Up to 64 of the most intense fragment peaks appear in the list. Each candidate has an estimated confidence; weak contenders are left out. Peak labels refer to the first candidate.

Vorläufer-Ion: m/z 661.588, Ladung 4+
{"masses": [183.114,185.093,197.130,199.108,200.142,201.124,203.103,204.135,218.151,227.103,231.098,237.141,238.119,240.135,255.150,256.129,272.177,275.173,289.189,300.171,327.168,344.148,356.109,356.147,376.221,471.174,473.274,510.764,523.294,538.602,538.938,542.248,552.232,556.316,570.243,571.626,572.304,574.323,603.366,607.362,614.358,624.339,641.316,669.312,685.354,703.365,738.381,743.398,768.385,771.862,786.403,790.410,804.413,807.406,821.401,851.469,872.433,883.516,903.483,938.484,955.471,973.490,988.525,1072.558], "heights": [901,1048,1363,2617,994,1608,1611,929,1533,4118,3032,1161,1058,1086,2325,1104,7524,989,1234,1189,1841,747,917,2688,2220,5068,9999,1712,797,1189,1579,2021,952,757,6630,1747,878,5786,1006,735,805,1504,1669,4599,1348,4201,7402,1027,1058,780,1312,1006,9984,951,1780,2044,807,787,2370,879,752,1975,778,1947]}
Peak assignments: 185.093 is internal-PS; 197.130 is b2; 199.108 is internal-TP; 200.142 is y2-H2O; 201.124 is y2-NH3; 203.103 is internal-TE-CO; 218.151 is y2; 227.103 is internal-PE; 231.098 is internal-TE; 237.141 is y5^2; 238.119 is internal-PSA-H2O; 256.129 is internal-PSA; 289.189 is y3; 327.168 is internal-PSAA; 344.148 is internal-EDV; 356.147 is internal-PEE; 376.221 is y4; 471.174 is internal-PEED; 473.274 is y5; 542.248 is a5; 552.232 is b5-H2O; 556.316 is y6-H2O; 570.243 is b5; 574.323 is y6; 641.316 is a6; 669.312 is b6; 685.354 is y7-H2O; 703.365 is y7; 768.385 is b7; 786.403 is y8-H2O; 804.413 is y8; 821.401 is b14^2; 903.483 is y9; 938.484 is y17^2
Candidates, best first: {"VPEEDVVTEEKKEEVVTETPSAAK": 0.99}
Molecular formula: C113H187N27O45; Calculated monoisotopic mass: 2642.3174 Da; Bonds covered: 13 of 23; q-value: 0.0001; Order taken from the database: V1-P2, E3-D5, T8-E14, A23-K24

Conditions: Species listed for the study: Candidatus Kuenenia stuttgartensis and Candidatus Brocadia sapporoensis. Conditions of this sample: material: enrichment culture biomass. Protease: trypsin. Which instrument and fragmentation? Q Exactive and HCD.